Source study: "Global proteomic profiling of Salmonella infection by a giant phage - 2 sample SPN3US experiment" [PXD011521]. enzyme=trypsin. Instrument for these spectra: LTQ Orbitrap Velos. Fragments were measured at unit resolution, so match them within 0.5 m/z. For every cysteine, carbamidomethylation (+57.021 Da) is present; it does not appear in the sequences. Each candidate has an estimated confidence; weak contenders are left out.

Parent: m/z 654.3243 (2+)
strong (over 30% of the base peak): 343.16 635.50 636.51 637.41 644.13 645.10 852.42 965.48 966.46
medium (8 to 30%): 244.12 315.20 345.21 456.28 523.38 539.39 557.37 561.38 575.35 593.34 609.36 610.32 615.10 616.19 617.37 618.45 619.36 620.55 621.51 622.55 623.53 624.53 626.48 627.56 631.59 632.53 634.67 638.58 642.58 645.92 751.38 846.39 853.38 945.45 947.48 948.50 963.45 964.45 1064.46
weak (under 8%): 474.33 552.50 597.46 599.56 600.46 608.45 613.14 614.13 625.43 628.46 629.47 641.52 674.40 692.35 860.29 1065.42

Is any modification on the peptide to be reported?
No, there is none to report.

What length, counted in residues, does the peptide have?
It contains 12 residues.

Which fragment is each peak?
ion	m/z
y_3	345.21
y_4	474.33
y_6	751.38
y_7	852.42
y_8	965.48
y_10++	561.38
b_4	343.16
b_5	456.28
b_6	557.37
b_9	963.45
b_10	1064.46
y_5-H2O	619.36
y_8-H2O	947.48
b_6-H2O	539.39
b_9-H2O	945.45
a_4	315.20
b_3 or y_2	244.12
precursor-H2O++	645.10
y_7 M+1	853.38
b_9 M+1	964.45
y_8 M+1	966.46
b_10 M+1	1065.42

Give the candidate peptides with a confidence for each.
DAGVLTNYETPK
Estimated confidence: 0.99

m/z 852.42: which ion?
That's y_7 at m/z 852.42, in other words the last 7 residues (TNYETPK), charge 1+.

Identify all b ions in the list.
b4, b5, b6, b9 and b10.

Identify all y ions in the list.
y3, y4, y6, y7, y8 and y10.